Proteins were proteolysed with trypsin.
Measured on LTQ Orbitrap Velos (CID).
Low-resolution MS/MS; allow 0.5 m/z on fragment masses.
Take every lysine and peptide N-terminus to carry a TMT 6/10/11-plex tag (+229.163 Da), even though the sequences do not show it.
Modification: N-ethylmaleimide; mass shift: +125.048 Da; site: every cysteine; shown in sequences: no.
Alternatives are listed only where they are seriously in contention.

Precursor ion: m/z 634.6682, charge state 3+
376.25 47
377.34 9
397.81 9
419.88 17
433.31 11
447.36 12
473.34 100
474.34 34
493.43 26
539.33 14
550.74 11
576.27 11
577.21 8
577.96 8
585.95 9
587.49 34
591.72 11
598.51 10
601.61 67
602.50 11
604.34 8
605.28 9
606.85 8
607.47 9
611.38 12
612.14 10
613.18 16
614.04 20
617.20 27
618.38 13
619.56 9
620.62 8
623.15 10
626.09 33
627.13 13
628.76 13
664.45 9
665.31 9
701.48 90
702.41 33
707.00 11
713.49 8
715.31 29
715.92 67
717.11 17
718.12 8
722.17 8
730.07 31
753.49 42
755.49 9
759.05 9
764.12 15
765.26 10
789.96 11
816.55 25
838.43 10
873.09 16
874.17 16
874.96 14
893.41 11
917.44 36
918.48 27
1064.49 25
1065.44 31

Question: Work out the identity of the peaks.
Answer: 376.25: y1, 473.34: y2, 701.48: y3, 838.43: y4, 419.88: y4 2+, 493.43: y5 2+, 604.34: b3, 917.44: b6, 1064.49: b7, 601.61: b8 2+, 715.31: b9 2+, 764.12: b10 2+, 576.27: a3, 628.76: parent-H2O 3+, 377.34: y1 M+1, 474.34: y2 M+1, 702.41: y3 M+1

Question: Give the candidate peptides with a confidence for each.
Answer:
- MWGLAEFHCPK (prob. 0.99)

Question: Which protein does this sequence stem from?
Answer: Shiftless antiviral inhibitor of ribosomal frameshifting protein homolog (Shfl, Q8CAK3), residues 147 to 157.

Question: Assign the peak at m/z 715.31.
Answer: You are looking at b9 2+ at m/z 715.31, which corresponds to the first 9 residues (MWGLAEFHC), charge 2+.

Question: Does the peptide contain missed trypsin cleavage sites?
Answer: Missed sites: 0.

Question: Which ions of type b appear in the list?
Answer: b3, b6, b7, b8, b9 and b10.